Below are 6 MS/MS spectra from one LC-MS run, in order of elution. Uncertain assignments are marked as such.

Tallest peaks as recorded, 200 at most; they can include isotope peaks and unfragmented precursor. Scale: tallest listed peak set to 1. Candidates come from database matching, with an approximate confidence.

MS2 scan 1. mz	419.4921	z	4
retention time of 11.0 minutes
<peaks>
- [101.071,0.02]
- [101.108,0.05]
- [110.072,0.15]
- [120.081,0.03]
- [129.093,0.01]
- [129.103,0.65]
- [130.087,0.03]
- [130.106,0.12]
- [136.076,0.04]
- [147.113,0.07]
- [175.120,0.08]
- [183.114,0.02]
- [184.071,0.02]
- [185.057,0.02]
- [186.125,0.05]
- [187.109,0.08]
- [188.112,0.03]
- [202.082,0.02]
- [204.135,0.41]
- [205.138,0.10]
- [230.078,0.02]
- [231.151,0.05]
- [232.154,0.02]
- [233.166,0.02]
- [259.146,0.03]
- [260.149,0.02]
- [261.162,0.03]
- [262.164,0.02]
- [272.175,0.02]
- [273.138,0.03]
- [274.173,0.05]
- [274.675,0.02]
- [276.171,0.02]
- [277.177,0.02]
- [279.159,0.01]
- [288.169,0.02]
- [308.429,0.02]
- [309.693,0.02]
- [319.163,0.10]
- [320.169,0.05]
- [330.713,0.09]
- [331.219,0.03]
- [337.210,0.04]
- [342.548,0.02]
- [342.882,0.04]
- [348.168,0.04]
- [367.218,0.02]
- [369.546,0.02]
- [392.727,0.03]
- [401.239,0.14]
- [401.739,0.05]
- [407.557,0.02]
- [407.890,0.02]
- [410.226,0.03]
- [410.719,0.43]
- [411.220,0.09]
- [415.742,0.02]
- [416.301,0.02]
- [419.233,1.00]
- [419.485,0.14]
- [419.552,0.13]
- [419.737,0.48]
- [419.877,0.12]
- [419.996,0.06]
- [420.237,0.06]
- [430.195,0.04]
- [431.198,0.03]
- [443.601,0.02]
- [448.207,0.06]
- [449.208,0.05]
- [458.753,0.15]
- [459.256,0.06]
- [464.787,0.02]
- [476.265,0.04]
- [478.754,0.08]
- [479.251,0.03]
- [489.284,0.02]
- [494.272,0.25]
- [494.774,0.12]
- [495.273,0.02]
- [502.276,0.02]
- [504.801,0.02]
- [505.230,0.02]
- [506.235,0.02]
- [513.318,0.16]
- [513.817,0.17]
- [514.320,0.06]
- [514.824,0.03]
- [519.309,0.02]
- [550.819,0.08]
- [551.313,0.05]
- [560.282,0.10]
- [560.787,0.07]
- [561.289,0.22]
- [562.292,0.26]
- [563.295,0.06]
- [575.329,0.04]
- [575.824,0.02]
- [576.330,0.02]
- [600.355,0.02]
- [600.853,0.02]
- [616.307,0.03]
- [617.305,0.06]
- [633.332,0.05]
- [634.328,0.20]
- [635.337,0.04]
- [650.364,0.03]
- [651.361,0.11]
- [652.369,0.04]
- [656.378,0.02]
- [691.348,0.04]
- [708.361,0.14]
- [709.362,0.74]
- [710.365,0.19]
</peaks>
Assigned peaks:
175.12  y1
331.22  y2
337.21  y5²⁺
401.24  y6²⁺
458.75  y7²⁺
494.27  y8²⁺
550.82  y9²⁺
600.36  y10²⁺
348.17  b3
476.27  b4
575.33  b5
288.17  b5²⁺
656.38  y5-NH3
392.73  y6-NH3²⁺
183.11  a2
101.07  imm Q
101.11  imm K
110.07  imm H
401.74  y6²⁺+i
459.26  y7²⁺+i
494.77  y8²⁺+i
495.27  y8²⁺+2i
576.33  b5+i
600.85  y10²⁺+i
Rank 1: [-18.0106]-EVHKVLADQTQIRR - 65%

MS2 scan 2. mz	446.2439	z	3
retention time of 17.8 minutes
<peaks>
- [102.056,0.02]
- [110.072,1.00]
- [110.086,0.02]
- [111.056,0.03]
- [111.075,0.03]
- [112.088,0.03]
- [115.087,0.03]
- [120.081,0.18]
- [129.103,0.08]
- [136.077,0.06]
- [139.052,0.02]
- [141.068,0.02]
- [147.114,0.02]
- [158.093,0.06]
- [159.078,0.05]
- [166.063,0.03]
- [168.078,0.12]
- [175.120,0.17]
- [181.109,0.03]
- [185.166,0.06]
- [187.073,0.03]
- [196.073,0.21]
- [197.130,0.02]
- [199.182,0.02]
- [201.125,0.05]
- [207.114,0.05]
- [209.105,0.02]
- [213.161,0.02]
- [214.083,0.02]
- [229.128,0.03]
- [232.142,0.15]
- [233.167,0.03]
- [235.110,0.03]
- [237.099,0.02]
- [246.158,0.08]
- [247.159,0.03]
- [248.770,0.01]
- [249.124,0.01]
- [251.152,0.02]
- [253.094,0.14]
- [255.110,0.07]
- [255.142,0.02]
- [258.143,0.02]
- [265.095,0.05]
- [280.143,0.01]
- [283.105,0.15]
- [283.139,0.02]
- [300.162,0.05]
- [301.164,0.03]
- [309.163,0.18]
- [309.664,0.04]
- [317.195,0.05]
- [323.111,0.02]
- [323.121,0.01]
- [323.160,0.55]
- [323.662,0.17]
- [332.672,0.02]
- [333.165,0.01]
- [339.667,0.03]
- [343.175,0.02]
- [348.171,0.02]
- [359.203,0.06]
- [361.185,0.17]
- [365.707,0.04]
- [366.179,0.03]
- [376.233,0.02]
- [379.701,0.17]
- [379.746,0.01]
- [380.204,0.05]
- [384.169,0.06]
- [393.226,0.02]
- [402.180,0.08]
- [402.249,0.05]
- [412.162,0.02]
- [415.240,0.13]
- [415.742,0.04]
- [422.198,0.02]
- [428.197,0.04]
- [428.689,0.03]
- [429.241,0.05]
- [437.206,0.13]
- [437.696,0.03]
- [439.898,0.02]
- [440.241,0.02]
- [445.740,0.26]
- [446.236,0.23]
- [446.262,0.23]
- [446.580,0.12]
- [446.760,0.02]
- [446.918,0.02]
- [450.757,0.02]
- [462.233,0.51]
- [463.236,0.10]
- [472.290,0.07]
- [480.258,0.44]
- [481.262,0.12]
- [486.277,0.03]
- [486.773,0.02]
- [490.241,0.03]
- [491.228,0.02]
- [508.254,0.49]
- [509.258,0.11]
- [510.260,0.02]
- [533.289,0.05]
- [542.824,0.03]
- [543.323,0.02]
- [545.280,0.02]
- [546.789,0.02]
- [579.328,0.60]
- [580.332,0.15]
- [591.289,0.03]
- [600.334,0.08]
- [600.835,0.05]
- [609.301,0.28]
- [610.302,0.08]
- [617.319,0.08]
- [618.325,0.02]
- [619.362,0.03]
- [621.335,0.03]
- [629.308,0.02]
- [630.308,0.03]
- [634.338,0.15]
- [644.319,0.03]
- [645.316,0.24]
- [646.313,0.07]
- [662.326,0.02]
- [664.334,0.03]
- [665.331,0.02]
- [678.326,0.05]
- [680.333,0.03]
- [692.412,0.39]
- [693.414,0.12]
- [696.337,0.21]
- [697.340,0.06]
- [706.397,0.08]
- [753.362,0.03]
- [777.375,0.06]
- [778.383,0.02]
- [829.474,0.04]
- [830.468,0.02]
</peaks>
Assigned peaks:
175.12  y1
246.16  y2
317.20  y3
480.26  y4
579.33  y5
692.41  y6
829.47  y7
415.24  y7²⁺
450.76  y8²⁺
486.28  y9²⁺
542.82  y10²⁺
600.33  y11²⁺
253.09  b2
366.18  b3
508.25  b5
645.32  b6
323.16  b6²⁺
379.70  b7²⁺
429.24  b8²⁺
158.09  y1-NH3
229.13  y2-NH3
348.17  b3-H2O
490.24  b5-H2O
617.32  a6
440.24  p-H2O³⁺
181.11  int. AH-CO
185.17  int. LV-CO
207.11  int. YA-CO
209.11  int. AH
213.16  int. LV
235.11  int. YA
251.15  int. HL
280.14  int. AAH
393.23  int. LAAH
110.07  imm H
112.09  imm R-NH3
136.08  imm Y
111.08  imm H+i
247.16  y2+i
323.66  b6²⁺+i
380.20  b7²⁺+i
415.74  y7²⁺+i
481.26  y4+i
509.26  b5+i
510.26  b5+2i
543.32  y10²⁺+i
580.33  y5+i
600.84  y11²⁺+i
618.33  a6+i
693.41  y6+i
Rank 1: HDLAAHLVYAAR - 75%

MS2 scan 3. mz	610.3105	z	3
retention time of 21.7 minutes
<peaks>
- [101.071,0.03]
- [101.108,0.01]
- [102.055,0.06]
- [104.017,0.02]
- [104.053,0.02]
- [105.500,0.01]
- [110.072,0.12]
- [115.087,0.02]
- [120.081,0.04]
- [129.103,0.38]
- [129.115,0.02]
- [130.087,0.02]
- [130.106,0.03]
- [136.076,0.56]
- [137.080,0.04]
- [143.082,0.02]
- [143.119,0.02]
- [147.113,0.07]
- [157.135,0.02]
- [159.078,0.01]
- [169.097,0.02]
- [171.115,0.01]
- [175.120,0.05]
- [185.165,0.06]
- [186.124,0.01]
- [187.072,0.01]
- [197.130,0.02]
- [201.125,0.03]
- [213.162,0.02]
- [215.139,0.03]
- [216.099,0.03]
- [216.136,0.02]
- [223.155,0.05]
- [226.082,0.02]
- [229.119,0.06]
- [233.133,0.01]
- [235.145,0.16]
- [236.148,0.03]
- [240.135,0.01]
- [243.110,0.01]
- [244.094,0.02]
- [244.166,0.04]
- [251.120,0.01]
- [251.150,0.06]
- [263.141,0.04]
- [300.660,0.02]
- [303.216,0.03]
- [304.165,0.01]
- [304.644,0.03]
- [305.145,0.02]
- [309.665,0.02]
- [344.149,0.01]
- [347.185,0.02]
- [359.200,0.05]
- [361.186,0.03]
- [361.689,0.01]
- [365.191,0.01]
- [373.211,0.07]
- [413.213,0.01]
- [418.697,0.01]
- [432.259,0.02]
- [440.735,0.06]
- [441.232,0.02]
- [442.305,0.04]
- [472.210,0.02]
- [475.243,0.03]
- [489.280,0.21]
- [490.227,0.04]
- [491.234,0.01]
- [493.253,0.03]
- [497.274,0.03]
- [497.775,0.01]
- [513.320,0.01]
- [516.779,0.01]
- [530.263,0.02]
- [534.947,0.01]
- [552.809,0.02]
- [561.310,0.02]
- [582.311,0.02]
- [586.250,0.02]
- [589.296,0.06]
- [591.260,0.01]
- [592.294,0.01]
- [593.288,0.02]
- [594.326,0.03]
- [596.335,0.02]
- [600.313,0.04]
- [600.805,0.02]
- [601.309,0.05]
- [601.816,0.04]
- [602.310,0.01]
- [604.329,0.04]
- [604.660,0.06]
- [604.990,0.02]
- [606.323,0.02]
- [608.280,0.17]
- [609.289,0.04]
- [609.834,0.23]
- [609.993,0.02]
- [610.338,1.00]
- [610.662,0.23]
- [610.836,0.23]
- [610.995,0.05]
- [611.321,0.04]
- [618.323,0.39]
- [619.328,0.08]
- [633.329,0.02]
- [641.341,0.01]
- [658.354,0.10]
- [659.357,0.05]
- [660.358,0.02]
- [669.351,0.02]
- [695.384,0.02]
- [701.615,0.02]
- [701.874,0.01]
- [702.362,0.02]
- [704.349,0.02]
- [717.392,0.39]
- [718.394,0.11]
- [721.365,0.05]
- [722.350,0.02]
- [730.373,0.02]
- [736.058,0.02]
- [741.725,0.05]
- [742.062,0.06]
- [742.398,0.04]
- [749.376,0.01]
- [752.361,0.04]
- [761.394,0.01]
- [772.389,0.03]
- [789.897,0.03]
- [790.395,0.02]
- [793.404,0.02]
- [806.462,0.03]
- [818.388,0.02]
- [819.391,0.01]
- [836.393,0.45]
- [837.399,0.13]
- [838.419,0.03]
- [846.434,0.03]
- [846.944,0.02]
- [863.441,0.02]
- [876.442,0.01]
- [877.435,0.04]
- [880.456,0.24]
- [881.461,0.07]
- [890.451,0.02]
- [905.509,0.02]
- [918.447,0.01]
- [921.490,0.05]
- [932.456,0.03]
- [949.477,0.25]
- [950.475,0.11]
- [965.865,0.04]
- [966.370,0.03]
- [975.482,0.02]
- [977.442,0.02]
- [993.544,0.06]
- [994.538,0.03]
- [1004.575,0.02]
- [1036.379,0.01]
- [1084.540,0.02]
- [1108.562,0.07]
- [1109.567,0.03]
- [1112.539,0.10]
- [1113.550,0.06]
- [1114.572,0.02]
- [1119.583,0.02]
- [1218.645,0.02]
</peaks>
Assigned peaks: no assignments
Rank 1: unassigned

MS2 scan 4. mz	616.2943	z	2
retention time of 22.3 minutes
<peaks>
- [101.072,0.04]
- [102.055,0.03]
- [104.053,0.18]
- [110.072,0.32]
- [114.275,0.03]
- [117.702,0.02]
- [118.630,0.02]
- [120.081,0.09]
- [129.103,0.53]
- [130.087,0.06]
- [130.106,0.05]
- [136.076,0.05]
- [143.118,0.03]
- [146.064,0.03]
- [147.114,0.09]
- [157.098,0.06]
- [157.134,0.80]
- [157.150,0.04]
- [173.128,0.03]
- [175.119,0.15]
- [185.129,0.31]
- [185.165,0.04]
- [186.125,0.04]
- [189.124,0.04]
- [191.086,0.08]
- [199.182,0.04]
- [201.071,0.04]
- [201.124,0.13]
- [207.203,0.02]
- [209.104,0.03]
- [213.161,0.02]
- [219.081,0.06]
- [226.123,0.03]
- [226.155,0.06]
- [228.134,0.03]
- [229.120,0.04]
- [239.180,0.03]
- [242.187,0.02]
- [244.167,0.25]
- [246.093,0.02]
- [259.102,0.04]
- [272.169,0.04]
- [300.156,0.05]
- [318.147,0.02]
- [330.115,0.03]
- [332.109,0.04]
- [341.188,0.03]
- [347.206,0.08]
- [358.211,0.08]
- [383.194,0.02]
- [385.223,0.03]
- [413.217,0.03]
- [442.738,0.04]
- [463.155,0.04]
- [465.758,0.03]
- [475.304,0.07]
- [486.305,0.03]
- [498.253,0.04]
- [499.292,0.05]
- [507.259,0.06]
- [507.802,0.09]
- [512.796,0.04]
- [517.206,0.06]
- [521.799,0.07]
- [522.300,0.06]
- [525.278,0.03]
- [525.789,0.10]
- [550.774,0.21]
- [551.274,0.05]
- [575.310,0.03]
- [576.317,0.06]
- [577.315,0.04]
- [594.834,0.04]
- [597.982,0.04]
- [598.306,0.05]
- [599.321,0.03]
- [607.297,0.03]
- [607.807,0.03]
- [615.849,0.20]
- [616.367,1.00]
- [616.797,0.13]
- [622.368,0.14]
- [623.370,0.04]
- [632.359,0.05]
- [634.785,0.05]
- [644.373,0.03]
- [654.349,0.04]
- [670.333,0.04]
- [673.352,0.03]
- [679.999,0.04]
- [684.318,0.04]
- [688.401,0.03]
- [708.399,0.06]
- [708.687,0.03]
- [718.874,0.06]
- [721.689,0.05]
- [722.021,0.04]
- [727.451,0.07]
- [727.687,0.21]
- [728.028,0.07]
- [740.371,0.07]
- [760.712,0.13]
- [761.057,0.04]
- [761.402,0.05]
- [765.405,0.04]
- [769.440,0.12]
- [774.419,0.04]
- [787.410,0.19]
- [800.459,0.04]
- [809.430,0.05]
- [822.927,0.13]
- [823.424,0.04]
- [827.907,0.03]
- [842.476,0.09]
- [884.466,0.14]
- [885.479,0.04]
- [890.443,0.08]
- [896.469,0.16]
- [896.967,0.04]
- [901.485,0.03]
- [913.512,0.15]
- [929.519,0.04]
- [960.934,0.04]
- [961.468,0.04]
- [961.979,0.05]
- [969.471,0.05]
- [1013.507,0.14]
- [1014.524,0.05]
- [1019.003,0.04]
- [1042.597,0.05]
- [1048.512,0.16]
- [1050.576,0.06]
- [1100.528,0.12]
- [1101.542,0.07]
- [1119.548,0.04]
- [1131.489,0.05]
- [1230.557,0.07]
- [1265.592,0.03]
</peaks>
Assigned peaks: no assignments
Rank 1: no reliable match

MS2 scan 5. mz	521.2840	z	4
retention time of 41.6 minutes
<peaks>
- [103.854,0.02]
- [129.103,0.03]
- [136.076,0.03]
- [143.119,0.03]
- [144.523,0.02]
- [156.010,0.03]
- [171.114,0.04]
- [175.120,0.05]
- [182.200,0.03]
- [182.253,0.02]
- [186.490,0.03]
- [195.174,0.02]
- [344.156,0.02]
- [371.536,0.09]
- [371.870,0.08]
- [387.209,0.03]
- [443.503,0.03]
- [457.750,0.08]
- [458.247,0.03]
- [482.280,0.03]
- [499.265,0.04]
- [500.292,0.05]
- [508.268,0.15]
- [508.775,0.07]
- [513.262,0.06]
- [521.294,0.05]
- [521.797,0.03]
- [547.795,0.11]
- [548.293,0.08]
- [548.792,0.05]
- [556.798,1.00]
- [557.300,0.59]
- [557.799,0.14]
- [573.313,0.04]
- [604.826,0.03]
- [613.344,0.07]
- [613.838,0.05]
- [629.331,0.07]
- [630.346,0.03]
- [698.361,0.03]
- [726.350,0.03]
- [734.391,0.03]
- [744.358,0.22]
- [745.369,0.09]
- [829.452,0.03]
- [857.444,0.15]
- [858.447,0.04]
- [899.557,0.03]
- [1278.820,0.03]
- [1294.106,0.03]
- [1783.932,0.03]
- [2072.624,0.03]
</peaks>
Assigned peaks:
175.12  y1
457.75  y7²⁺
508.27  y8²⁺
556.80  y9²⁺
371.54  y9³⁺
613.34  y10²⁺
387.21  b3
500.29  b4
629.33  b5
744.36  b6
857.44  b7
734.39  y6-NH3
499.27  y8-H2O²⁺
547.80  y9-H2O²⁺
604.83  y10-NH3²⁺
482.28  b4-H2O
726.35  b6-H2O
829.45  a7
136.08  imm Y
371.87  y9³⁺+i
508.78  y8²⁺+i
548.29  y9-H2O²⁺+i
548.79  y9-H2O²⁺+2i
557.30  y9²⁺+i
557.80  y9²⁺+2i
858.45  b7+i
Rank 1: [-18.0106]-EFKLEDILPTYLSYGRR - 75%

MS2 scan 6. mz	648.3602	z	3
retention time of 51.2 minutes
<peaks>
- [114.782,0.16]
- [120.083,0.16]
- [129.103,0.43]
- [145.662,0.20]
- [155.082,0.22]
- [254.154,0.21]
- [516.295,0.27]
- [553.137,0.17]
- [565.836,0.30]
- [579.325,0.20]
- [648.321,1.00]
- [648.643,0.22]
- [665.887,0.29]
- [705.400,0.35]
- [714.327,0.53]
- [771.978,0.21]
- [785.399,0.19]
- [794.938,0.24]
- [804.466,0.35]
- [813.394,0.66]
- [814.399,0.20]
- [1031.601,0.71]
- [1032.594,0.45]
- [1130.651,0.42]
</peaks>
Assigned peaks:
705.40  y6
804.47  y7
1031.60  y10
516.30  y10²⁺
1130.65  y11
565.84  y11²⁺
155.08  b2
254.15  b3
714.33  b9
813.39  b10
129.10  y1-H2O
785.40  a10
814.40  b10+i
Rank 1: PGVAGMSGGVVGGIVEMLGKK - 90%
Modifications: none; Order taken from the database: P1-G2, A4-G9, G12-I14, E16-K21

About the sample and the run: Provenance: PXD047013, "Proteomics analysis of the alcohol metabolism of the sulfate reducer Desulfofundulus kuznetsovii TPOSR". Species: Desulfofundulus sp. TPOSR. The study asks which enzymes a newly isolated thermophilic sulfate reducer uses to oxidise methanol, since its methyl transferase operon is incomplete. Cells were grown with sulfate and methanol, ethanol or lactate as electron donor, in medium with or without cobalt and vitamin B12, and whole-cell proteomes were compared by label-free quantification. Sample details: strain: TPOSR (DSM 110707); genome: GCF_011393055.1; material: cells; treatment: lactate (20 mM) as electron donor; time: mid-exponential phase. Enzyme: trypsin. Fragmentation: HCD; instrument: Orbitrap Exploris 480.